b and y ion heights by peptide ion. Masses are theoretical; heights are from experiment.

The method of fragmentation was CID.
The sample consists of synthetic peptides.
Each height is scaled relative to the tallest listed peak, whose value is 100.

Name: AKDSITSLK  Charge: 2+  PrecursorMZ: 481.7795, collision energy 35
147.113	11	y1
200.139	12	b2
224.642	1	y4²⁺
258.145	3	b5²⁺
260.197	13	y2
281.184	1	y5²⁺
315.166	12	b3
347.229	9	y3
352.185	11	b7²⁺
402.198	3	b4
408.727	3	b8²⁺
446.261	18	y8²⁺
448.277	14	y4
515.282	5	b5
561.361	8	y5
616.330	5	b6
648.393	24	y6
703.362	28	b7
763.420	100	y7
816.446	12	b8

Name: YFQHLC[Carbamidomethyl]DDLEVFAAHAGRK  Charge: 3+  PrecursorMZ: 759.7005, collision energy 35
216.140	1	y4²⁺
284.669	8	y5²⁺
288.632	1	b4²⁺
303.214	7	y2
311.139	8	b2
320.188	3	y6²⁺
345.174	2	b5²⁺
355.706	3	y7²⁺
360.235	7	y3
425.189	1	b6²⁺
429.241	10	y8²⁺
431.272	14	y4
439.198	7	b3
478.775	5	y9²⁺
540.216	7	b8²⁺
543.296	5	y10²⁺
568.331	24	y5
576.257	14	b4
596.758	8	b9²⁺
599.838	21	y11²⁺
639.369	29	y6
657.352	27	y12²⁺
661.280	22	b10²⁺
689.341	22	b5
710.406	40	y7
710.814	40	b11²⁺
714.865	12	y13²⁺
784.348	6	b12²⁺
794.880	55	y14²⁺
819.867	2	b13²⁺
849.371	7	b6
851.422	71	y15²⁺
857.474	26	y8
919.952	100	y16²⁺
923.914	9	b15²⁺
956.542	9	y9
959.433	14	b16²⁺
964.398	11	b7
983.981	11	y17²⁺
987.944	4	b17²⁺
1057.516	4	y18²⁺
1065.994	5	b18²⁺
1079.425	9	b8
1085.585	4	y10
1192.509	3	b9
1198.669	2	y11
1313.696	1	y12
1321.552	14	b10
1420.620	7	b11
1428.723	1	y13
1567.689	1	b12
1588.754	1	y14
1638.726	1	b13
1709.763	1	b14

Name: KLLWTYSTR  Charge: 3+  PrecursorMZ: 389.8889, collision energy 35
138.587	1	y2²⁺
175.119	3	y1
178.139	1	b3²⁺
182.103	3	y3²⁺
242.186	3	b2
263.635	39	y4²⁺
271.178	6	b4²⁺
276.167	11	y2
314.158	15	y5²⁺
321.702	29	b5²⁺
355.270	8	b3
363.199	100	y3
403.234	21	b6²⁺
407.198	9	y6²⁺
446.750	6	b7²⁺
463.740	3	y7²⁺
497.274	2	b8²⁺
520.282	6	y8²⁺
526.262	47	y4
541.350	14	b4
627.310	2	y5
642.397	37	b5
805.461	4	b6
813.389	1	y6
892.493	1	b7

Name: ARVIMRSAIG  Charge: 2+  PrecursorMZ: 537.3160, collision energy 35
189.123	11	y2
228.146	23	b2
252.150	1	y5²⁺
260.160	1	y3
286.173	1	b5²⁺
327.214	10	b3
347.193	3	y4
364.223	46	b6²⁺
374.213	1	y7²⁺
407.739	27	b7²⁺
440.298	23	b4
443.258	46	b8²⁺
499.800	100	b9²⁺
501.797	16	y9²⁺
503.294	14	y5
571.338	18	b5
634.334	34	y6
727.440	5	b6
747.418	51	y7
814.472	2	b7
846.487	98	y8
885.509	7	b8
998.593	1	b9
1002.588	1	y9

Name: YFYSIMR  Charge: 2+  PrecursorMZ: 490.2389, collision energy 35
175.119	1	y1
306.159	5	y2
311.139	38	b2
335.173	1	y5²⁺
408.707	1	y6²⁺
419.243	4	y3
474.202	9	b3
506.276	16	y4
561.234	2	b4
669.339	100	y5
674.318	1	b5
805.359	1	b6
816.407	4	y6

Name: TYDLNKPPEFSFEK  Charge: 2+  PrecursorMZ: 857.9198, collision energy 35
265.118	1	b2
276.155	1	y2
380.145	8	b3
423.224	1	y3
442.213	1	y7²⁺
465.240	1	b8²⁺
490.740	1	y8²⁺
493.229	2	b4
510.256	2	y4
554.787	1	y9²⁺
603.295	1	b10²⁺
607.272	6	b5
646.812	1	b11²⁺
657.324	5	y5
668.351	7	y11²⁺
720.346	1	b12²⁺
725.864	8	y12²⁺
735.367	5	b6
784.867	1	b13²⁺
786.367	3	y6
807.396	2	y13²⁺
832.420	2	b7
883.420	5	y7
929.473	1	b8
980.472	100	y8
1058.515	6	b9
1108.567	11	y9
1205.584	4	b10
1222.610	9	y10
1292.616	2	b11
1335.694	2	y11
1439.684	2	b12
1450.721	2	y12
1568.727	3	b13

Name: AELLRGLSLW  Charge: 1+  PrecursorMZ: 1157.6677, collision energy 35
405.213	1	y3
427.255	3	b4
518.297	1	y4
583.356	24	b5
640.378	2	b6
731.420	3	y6
753.462	6	b7
840.494	11	b8
844.504	4	y7
953.578	40	b9
957.588	100	y8
1086.631	1	y9

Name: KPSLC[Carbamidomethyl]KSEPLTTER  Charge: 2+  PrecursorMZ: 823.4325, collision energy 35
226.155	1	b2
304.162	2	y2
313.187	1	b3
405.209	4	y3
423.222	1	y7²⁺
426.271	5	b4
465.739	1	b8²⁺
506.257	6	y4
514.266	1	b9²⁺
530.785	3	y9²⁺
586.302	12	b5
610.801	9	y10²⁺
619.341	2	y5
621.332	1	b11²⁺
667.343	8	y11²⁺
671.855	1	b12²⁺
710.859	44	y12²⁺
714.397	22	b6
716.394	82	y6
736.377	2	b13²⁺
759.385	100	y13²⁺
801.429	14	b7
845.436	17	y7
930.471	28	b8
932.468	70	y8
1027.524	1	b9
1060.563	30	y9
1140.608	4	b10
1220.594	25	y10
1241.656	3	b11
1333.678	15	y11
1342.703	2	b12
1420.710	14	y12
1471.746	10	b13
1517.763	3	y13

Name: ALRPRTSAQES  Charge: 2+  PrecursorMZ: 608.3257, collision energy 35
185.128	1	b2
235.092	1	y2
297.695	2	b5²⁺
341.230	16	b3
348.219	2	b6²⁺
363.151	2	y3
391.735	3	b7²⁺
427.254	7	b8²⁺
434.188	1	y4
438.215	1	y8²⁺
438.282	1	b4
491.283	19	b9²⁺
516.265	7	y9²⁺
521.220	1	y5
555.804	100	b10²⁺
572.807	4	y10²⁺
594.383	4	b5
622.268	1	y6
695.431	1	b6
778.369	1	y7
782.463	1	b7
853.500	1	b8
875.422	46	y8
981.559	1	b9
1031.523	1	y9
1110.601	1	b10

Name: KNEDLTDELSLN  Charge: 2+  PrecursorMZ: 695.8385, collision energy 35
243.145	1	b2
246.145	17	y2
333.177	22	y3
372.188	3	b3
446.261	20	y4
473.212	1	b8²⁺
487.215	9	b4
529.754	4	b9²⁺
573.270	26	b10²⁺
575.304	10	y5
600.299	54	b5
629.812	50	b11²⁺
701.346	4	b6
791.378	37	y7
816.373	21	b7
904.462	7	y8
945.416	35	b8
1019.489	5	y9
1058.500	100	b9
1145.532	58	b10
1148.532	3	y10
1258.616	62	b11
1262.575	1	y11

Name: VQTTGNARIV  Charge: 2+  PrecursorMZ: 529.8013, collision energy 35
228.134	34	b2
231.170	7	y2
315.190	2	y6²⁺
329.182	13	b3
387.271	10	y3
414.720	9	b8²⁺
416.238	13	y8²⁺
430.230	13	b4
458.309	11	y4
471.262	55	b9²⁺
480.267	31	y9²⁺
487.251	4	b5
572.352	5	y5
601.294	3	b6
629.373	31	y6
672.331	3	b7
730.421	26	y7
828.432	14	b8
831.468	100	y8
941.516	5	b9
959.527	1	y9

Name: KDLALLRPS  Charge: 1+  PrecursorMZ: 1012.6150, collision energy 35
357.213	1	b3
359.204	1	y3
428.250	1	b4
472.288	1	y4
541.334	2	b5
585.372	1	y5
654.419	4	b6
656.409	1	y6
769.493	100	y7
810.520	19	b7
884.520	4	y8
907.572	3	b8

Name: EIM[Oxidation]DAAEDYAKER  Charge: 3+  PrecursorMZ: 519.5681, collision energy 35
175.119	2	y1
243.134	1	b2
252.150	1	y4²⁺
304.162	1	y2
333.682	2	y5²⁺
390.169	2	b3
391.196	7	y6²⁺
432.257	1	y3
455.717	70	y7²⁺
491.235	99	y8²⁺
503.294	2	y4
505.196	4	b4
526.754	23	y9²⁺
576.233	2	b5
584.267	100	y10²⁺
627.271	1	b11²⁺
647.271	1	b6
657.785	21	y11²⁺
666.357	2	y5
691.793	1	b12²⁺
714.327	4	y12²⁺
776.313	1	b7
781.384	1	y6
891.340	2	b8
910.427	1	y7
1052.501	1	y9